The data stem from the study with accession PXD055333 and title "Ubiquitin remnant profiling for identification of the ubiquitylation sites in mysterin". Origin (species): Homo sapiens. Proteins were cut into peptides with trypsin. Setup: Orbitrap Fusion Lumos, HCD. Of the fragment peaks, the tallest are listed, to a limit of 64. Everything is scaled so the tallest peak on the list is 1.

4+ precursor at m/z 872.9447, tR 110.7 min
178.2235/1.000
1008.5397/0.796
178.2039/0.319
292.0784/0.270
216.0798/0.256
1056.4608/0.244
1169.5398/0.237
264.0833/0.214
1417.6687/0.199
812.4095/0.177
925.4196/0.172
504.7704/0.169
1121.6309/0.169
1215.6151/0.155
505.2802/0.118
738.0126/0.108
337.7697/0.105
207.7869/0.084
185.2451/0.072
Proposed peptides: {"C(cam)MLDAALATLNTHGK(gg)ENVNSLLPVFEEFLK": 0.60}
Ion assignments:
| m/z | ion |
|---|---|
| 812.4095 | y(6) |
| 1008.5397 | y(8) +PV |
| 504.7704 | y(8)++ |
| 1121.6309 | y(9) +L |
| 292.0784 | b(2) +C(cam)M |
| 264.0833 | a(2) |